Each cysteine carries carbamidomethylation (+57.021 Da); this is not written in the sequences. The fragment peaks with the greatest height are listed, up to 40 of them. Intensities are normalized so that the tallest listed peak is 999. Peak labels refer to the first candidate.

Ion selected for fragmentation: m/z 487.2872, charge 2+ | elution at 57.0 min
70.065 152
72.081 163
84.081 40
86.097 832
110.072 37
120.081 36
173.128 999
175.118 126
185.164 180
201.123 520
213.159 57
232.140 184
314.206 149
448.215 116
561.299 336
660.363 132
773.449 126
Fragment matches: y1 (175.118); y2 (232.140); y4 (448.215); y5 (561.299); y6 (660.363); y7 (773.449); b2 (201.123); b3 (314.206); a2 (173.128); int(LV-CO) (185.164); int(LV) (213.159); immonium V (72.081); immonium L/I (86.097)
Suggested sequence: SILVLSEGR, 0.99
Mods: none; Calculated mass: 972.5604 Da; Mass error: -0.6 ppm; Backbone bonds with an ion: 6 of 8; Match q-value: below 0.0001; Neutral mass: 972.560 Da

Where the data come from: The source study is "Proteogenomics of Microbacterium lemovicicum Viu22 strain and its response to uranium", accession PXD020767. Biological source: Microbacterium sp. LEw-1055. The sample: strain: Viu22. Peptides were generated by digestion with trypsin. Recorded on Q Exactive HF.